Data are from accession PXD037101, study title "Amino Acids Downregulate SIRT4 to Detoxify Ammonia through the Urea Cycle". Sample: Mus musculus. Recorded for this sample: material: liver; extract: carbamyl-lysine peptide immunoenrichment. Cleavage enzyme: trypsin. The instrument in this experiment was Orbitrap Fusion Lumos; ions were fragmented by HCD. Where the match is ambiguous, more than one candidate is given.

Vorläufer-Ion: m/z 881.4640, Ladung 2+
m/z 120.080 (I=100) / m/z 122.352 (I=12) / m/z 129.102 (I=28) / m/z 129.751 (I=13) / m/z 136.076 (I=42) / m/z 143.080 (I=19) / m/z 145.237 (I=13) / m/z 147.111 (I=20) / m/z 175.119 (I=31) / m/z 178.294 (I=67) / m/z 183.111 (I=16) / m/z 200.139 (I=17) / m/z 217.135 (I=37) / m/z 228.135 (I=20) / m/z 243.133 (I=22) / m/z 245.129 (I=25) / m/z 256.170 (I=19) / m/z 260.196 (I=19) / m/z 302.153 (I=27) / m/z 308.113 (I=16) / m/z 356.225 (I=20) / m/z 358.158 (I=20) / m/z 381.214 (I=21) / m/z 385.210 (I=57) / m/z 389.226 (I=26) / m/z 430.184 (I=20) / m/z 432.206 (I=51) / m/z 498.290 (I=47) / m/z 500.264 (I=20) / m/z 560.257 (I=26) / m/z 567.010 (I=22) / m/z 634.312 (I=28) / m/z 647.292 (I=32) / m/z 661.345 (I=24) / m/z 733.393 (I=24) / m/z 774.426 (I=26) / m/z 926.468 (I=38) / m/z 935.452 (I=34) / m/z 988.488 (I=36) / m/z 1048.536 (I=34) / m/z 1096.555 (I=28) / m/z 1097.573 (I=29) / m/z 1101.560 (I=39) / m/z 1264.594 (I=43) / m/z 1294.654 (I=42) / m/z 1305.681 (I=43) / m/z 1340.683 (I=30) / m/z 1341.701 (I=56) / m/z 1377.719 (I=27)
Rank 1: (carb)-VLELYLDLLSQPC(cam)R, probability 90%
Modified residues: carbamylation on the N-terminus and carbamidomethylation on C13; Precursor mass error: +0.2 ppm; Matched intensity: 32%; Cleavages seen: 10 of 13; Species: Mus musculus; Observed mass: 1760.913 Da; Residues the ladder does not order: D7-L9, P12-C13
Annotation: 175.12 y1; 432.21 y3; 560.26 y4; 647.29 y5; 988.49 y8; 1101.56 y9; 1377.72 y11; 143.08 b1; 256.17 b2; 385.21 b3; 498.29 b4; 661.35 b5; 774.43 b6; 136.08 Y immonium